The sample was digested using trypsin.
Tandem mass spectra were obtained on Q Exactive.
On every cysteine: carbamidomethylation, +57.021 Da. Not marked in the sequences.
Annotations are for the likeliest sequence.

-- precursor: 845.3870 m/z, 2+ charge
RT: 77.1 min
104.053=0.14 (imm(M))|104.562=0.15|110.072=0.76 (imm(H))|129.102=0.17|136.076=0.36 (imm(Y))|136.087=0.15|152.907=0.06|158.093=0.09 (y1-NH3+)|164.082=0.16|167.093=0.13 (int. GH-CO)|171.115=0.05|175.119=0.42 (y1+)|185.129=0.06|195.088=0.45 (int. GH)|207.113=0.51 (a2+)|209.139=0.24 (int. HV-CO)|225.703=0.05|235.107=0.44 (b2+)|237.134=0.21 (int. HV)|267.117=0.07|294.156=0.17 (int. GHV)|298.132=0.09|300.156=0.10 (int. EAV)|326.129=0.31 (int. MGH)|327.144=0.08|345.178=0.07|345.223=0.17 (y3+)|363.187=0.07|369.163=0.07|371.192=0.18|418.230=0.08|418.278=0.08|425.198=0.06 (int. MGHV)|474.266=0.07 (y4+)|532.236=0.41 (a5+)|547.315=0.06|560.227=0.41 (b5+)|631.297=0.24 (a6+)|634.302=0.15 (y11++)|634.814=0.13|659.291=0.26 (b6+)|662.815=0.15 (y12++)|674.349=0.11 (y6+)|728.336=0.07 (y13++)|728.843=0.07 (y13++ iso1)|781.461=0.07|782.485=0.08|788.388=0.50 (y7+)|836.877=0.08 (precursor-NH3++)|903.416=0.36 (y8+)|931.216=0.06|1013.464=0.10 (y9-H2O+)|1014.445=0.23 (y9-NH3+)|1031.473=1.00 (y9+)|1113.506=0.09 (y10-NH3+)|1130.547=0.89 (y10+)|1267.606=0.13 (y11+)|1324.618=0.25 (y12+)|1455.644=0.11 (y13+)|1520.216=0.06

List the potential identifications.
AYMGHVQDNAEEAVR, confident

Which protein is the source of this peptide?
Hydantoinase B/oxoprolinase (L490_2794, A0ABR4RJK1), residues 901 to 915.

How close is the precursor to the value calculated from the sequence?
Theoretical m/z 845.3861; mass error +1.1 ppm.

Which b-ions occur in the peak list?
b2, b5 and b6.